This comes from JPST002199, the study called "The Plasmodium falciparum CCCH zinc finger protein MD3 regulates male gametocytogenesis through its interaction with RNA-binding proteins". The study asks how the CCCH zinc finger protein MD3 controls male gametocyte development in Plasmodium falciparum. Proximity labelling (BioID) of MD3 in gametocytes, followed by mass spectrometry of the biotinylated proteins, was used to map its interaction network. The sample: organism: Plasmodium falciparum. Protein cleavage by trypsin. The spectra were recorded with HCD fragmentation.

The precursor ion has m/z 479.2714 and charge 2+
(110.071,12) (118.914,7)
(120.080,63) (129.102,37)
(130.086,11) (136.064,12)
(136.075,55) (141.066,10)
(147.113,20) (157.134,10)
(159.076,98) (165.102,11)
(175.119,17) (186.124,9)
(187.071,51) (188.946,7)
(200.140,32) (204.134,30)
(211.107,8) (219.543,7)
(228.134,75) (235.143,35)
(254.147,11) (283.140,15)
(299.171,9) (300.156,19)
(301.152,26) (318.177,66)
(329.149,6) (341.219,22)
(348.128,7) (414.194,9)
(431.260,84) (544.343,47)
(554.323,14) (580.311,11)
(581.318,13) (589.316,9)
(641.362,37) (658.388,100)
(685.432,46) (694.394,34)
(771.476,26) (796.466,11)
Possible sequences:
* DAINILNGK (0.99)
Mods: none; Monoisotopic mass: 956.5291 Da; Precursor error: -0.9 ppm; Explained intensity: 65%; Bond coverage: 7 of 8; Observed mass: 956.528 Da; Stretches of unproven order: D1-A2
Ions assigned:
(110.071,12) [none] (118.914,7) [none]
(120.080,63) [none] (129.102,37) [y1-H2O]
(130.086,11) [y1-NH3] (136.064,12) [none]
(136.075,55) [none] (141.066,10) [none]
(147.113,20) [y1] (157.134,10) [none]
(159.076,98) [a2] (165.102,11) [none]
(175.119,17) [none] (186.124,9) [y2-H2O]
(187.071,51) [b2] (188.946,7) [none]
(200.140,32) [int IN-CO] (204.134,30) [y2]
(211.107,8) [none] (219.543,7) [none]
(228.134,75) [int IN] (235.143,35) [none]
(254.147,11) [none] (283.140,15) [none]
(299.171,9) [int AIN] (300.156,19) [b3]
(301.152,26) [y3-NH3] (318.177,66) [y3]
(329.149,6) [none] (341.219,22) [int INI]
(348.128,7) [none] (414.194,9) [b4]
(431.260,84) [y4] (544.343,47) [y5]
(554.323,14) [none] (580.311,11) [none]
(581.318,13) [none] (589.316,9) [none]
(641.362,37) [y6-NH3] (658.388,100) [y6]
(685.432,46) [none] (694.394,34) [none]
(771.476,26) [y7] (796.466,11) [none]